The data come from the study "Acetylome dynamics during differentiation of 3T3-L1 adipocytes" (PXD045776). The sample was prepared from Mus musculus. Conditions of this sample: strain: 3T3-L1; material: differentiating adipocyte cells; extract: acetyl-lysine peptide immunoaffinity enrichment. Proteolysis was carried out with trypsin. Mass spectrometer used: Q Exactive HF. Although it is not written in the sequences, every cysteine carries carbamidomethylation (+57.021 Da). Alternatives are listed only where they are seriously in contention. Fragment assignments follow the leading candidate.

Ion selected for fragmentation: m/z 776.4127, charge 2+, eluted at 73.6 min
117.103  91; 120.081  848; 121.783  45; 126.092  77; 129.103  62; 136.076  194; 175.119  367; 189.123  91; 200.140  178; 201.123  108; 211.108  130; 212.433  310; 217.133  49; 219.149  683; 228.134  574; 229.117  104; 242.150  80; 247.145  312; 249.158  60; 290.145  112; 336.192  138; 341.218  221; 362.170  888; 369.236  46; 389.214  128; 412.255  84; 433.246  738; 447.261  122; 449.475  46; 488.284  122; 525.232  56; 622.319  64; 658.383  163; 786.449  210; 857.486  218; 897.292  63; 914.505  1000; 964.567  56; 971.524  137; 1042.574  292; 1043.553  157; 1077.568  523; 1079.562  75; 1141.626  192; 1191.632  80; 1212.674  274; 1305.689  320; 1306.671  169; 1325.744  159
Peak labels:
914.51	y(8)
362.17	b(3)
120.08	immonium F
219.15	a(2)
1077.57	y(9)
175.12	y(1)
1305.69	y(11)
247.15	b(2)
857.49	y(7)
786.45	y(6)
136.08	immonium Y
658.38	y(5)
389.21	y(3)
488.28	y(4)
290.15	y(2)
201.12	int DL-CO
229.12	int DL
126.09	immonium K(ac)-NH3
Peptide call: FVDLYGAQK(ac)VVDR
P(correct): 0.99
PTMs: acetylation on K9
Matched intensity: 57%
Observed mass: 1550.811 Da
Residues whose order the peaks leave open: F1-V2